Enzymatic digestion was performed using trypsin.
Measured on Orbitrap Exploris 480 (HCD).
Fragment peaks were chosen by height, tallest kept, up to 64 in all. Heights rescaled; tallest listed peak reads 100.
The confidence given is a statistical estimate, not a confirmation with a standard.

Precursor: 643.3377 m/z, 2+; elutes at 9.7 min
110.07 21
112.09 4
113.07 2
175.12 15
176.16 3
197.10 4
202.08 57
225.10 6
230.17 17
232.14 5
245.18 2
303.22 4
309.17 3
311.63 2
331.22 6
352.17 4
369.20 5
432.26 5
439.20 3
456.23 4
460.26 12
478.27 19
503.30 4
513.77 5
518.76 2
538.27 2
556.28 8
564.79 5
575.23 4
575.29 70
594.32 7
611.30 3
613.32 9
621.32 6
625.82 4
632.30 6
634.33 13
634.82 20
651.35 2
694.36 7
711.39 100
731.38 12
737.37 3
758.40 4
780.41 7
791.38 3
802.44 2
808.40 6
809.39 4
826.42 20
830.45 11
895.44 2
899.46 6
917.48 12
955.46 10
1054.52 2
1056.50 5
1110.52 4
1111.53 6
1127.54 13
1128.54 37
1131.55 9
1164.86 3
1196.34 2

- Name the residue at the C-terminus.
  R, that is, arginine.

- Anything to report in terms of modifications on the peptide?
  Yes. The peptide carries the following: a TMT 6/10/11-plex tag on the N-terminus and deamidation on N3.

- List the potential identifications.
  [+229.1629]-TEN[+0.9840]GVVSHGR (very strong)

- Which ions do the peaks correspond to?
  immonium H at 110.07, immonium R-NH3 at 112.09, y_1 at 175.12, internal-SH-CO at 197.10, internal-SH at 225.10, whole tag at 230.17, y_2 at 232.14, a_1 at 303.22, b_1 at 331.22, y_3-NH3 at 352.17, y_3 at 369.20, a_2 at 432.26, y_4-NH3 at 439.20, y_4 at 456.23, b_2 at 460.26, b_8-H2O(2+) at 518.76, y_5-NH3 at 538.27, b_9(2+) at 556.28, b_3 at 575.29, b_4 at 632.30, p-H2O(2+) at 634.33, p-NH3(2+) at 634.82, y_7-NH3 at 694.36, y_7 at 711.39, b_5 at 731.38, a_6 at 802.44, y_8-H2O at 808.40, y_8-NH3 at 809.39, y_8 at 826.42, b_6 at 830.45, b_7-H2O at 899.46, b_7 at 917.48, y_9 at 955.46, b_8 at 1054.52